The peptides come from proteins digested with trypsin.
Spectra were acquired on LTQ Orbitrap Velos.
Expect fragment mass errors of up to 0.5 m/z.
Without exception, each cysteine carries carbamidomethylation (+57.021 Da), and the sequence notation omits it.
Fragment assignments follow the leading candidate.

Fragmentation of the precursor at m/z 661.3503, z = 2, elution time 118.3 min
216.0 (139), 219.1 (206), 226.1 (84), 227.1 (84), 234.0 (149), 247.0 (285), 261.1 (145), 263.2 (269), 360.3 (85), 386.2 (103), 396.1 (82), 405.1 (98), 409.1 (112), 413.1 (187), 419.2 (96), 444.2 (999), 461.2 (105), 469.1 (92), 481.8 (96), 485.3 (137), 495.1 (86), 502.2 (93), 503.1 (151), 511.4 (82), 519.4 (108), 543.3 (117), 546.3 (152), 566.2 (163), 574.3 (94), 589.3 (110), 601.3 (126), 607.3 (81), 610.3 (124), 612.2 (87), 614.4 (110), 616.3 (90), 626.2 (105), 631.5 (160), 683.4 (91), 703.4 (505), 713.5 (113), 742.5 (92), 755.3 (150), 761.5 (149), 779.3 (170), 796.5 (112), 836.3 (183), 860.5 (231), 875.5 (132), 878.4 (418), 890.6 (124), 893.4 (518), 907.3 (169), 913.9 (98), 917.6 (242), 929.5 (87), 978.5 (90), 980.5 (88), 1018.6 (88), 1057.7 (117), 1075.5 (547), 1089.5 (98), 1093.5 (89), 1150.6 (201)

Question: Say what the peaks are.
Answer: 219.1 = a2, 234.0 = y2, 247.0 = b2, 405.1 = b4, 444.2 = y4, 502.2 = b5-H2O, 543.3 = y5, 601.3 = b6-H2O, 703.4 = y6, 779.3 = b7, 878.4 = b8, 917.6 = y8, 1018.6 = y9, 1075.5 = y10

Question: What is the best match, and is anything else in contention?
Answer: {"VFGTDVCVPISK": "99%"}

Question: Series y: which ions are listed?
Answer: y2, y4, y5, y6, y8, y9 and y10.